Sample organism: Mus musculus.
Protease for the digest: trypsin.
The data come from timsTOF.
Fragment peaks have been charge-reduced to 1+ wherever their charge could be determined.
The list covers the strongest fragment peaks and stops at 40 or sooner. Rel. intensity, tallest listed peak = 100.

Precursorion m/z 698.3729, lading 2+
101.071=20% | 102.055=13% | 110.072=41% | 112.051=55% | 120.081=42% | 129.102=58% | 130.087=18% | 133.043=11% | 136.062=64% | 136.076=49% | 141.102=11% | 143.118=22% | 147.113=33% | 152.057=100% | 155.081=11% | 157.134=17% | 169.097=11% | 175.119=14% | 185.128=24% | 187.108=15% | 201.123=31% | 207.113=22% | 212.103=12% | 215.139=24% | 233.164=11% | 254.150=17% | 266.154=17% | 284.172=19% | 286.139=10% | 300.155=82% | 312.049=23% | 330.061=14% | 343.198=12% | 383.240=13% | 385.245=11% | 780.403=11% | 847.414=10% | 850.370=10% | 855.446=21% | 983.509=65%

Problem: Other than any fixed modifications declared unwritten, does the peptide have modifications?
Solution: Yes, namely carbamidomethylation on C7.

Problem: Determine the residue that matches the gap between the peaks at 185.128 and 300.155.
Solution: They sit 115.027 apart, and that matches aspartate (D) (residue mass 115.027).

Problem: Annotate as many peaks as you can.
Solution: 147.113 (y1) | 284.172 (y2) | 383.240 (y3) | 855.446 (y7) | 983.509 (y9) | 185.128 (b2) | 300.155 (b3) | 129.102 (y1-H2O) | 130.087 (y1-NH3) | 157.134 (a2) | 286.139 (DIG internal) | 101.071 (imm Q) | 110.072 (imm H) | 133.043 (imm C(cam))

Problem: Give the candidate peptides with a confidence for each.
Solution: LADIGAC[Carbamidomethyl]AQIVHK
Chance of being right: 99%
Competing matches: none found